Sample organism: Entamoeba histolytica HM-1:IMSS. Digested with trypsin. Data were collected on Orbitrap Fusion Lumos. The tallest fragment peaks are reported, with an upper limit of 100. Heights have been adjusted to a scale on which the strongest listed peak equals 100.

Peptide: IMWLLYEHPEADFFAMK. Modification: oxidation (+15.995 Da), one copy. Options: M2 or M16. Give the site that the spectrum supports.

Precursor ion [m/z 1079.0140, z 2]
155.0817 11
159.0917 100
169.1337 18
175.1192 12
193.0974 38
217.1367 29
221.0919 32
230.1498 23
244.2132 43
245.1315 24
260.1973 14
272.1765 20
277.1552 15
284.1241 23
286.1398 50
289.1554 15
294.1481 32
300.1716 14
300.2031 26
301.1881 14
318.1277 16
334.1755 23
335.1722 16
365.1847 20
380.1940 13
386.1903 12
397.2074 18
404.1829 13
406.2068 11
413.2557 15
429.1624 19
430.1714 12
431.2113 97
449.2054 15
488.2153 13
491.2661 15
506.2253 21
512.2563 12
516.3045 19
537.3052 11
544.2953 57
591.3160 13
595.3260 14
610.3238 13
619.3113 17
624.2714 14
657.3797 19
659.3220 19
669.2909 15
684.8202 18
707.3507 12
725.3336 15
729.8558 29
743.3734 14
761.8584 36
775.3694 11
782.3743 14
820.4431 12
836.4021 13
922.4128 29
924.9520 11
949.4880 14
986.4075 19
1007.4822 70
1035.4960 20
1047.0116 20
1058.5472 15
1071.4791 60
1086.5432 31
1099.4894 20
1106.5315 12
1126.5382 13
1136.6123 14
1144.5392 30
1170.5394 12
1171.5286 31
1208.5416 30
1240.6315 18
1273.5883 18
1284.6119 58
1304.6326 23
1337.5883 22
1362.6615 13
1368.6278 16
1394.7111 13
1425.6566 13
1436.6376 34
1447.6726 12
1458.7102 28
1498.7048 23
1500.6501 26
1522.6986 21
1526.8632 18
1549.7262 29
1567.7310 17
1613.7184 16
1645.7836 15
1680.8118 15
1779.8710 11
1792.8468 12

The peptide is IMWLLYEHPEADFFAM[Oxidation]K, with the modification on M16. Judged by b3 at 431.2113, b4 at 544.2953 and y9 at 1071.4791, the fit is to M16 and not to M2.

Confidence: almost certain
Peak labels: 294.1481: y2 | 365.1847: y3 | 512.2563: y4 | 659.3220: y5 | 1071.4791: y9 | 1208.5416: y10 | 1337.5883: y11 | 669.2909: y11++ | 1500.6501: y12 | 1613.7184: y13 | 245.1315: b2 | 431.2113: b3 | 544.2953: b4 | 657.3797: b5 | 820.4431: b6 | 949.4880: b7 | 1086.5432: b8 | 1498.7048: b12 | 1645.7836: b13 | 1792.8468: b14 | 230.1498: y2-CH4SO | 301.1881: y3-CH4SO | 595.3260: y5-CH4SO | 1007.4822: y9-CH4SO | 1144.5392: y10-CH4SO | 1273.5883: y11-CH4SO | 1549.7262: y13-CH4SO | 217.1367: a2 | 516.3045: a4 | 1058.5472: a8 | 1047.0116: prec-CH4SO++ | 413.2557: int. WLL | 430.1714: int. YEH | 159.0917: imm. W